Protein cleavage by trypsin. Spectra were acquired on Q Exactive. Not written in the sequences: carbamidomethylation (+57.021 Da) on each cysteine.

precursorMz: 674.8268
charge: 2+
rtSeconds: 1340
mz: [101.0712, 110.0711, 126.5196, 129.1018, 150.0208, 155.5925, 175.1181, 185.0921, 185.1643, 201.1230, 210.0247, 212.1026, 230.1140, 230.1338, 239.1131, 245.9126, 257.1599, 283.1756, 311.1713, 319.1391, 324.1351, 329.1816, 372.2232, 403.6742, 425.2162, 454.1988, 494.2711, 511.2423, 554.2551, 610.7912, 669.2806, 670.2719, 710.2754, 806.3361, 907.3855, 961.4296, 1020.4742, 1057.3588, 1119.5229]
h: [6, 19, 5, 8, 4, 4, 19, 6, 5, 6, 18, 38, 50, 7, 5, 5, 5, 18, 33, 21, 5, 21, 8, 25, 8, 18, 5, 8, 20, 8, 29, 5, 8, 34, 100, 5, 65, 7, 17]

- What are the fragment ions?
  101.07 → a2
110.07 → immonium H
175.12 → y1
201.12 → int. TV
212.10 → b3-H2O
230.11 → b3
239.11 → int. TH
311.17 → b4-H2O
329.18 → b4
403.67 → y6 2+
425.22 → y3
454.20 → y7 2+
554.26 → y4
610.79 → y10 2+
669.28 → y5
806.34 → y6
907.39 → y7
1020.47 → y8
1119.52 → y9

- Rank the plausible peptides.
  GATVITHDESYR
Confidence: very high

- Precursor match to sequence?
  The expected m/z is 674.8282, making the error -2.1 ppm.

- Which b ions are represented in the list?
  b3 and b4.

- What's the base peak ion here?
  m/z 907.3855 is y7: the last 7 residues (THDESYR), charge 1+.